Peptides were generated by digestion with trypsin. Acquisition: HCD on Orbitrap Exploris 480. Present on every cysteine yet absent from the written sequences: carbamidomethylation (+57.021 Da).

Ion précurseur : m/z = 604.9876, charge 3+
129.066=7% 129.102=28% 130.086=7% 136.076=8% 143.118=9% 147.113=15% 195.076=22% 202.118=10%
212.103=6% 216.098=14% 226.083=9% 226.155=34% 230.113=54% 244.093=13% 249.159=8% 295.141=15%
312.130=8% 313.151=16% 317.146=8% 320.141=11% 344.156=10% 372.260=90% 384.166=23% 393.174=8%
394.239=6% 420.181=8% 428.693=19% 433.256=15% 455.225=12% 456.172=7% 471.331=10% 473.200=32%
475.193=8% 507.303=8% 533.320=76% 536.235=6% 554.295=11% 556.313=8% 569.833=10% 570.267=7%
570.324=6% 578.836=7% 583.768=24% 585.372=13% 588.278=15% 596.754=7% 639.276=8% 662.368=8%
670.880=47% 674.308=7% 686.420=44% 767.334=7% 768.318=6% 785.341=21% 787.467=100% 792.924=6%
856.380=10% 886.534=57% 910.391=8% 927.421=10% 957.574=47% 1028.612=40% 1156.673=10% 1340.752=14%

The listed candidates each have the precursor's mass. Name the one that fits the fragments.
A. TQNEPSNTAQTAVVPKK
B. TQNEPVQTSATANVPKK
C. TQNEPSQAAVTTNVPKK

C
Totals of matched b and y ions: 10 for A, 9 for B and 20 for C.

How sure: 99%
Ion assignments: 147.113 [y(1)]; 372.260 [y(3)]; 471.331 [y(4)]; 585.372 [y(5)]; 686.420 [y(6)]; 787.467 [y(7)]; 394.239 [y(7)^2]; 886.534 [y(8)]; 957.574 [y(9)]; 1028.612 [y(10)]; 1156.673 [y(11)]; 578.836 [y(11)^2]; 1340.752 [y(13)]; 670.880 [y(13)^2]; 230.113 [b(2)]; 344.156 [b(3)]; 473.200 [b(4)]; 785.341 [b(7)]; 856.380 [b(8)]; 927.421 [b(9)]; 129.102 [y(1)-H2O]; 130.086 [y(1)-NH3]; 569.833 [y(11)-H2O^2]; 570.324 [y(11)-NH3^2]; 662.368 [y(13)-NH3^2]; 212.103 [b(2)-H2O]; 456.172 [b(4)-NH3]; 639.276 [b(6)-H2O]; 767.334 [b(7)-H2O]; 768.318 [b(7)-NH3]; 910.391 [b(9)-NH3]; 202.118 [a(2)]; 216.098 [int(SQ)]; 226.083 [int(NE-H2O)]; 226.155 [int(PK)]; 244.093 [int(NE)]; 295.141 [int(PSQ-H2O)]; 313.151 [int(PSQ)]; 317.146 [int(TTN)]; 455.225 [int(PSQAA)]; 554.295 [int(PSQAAV)]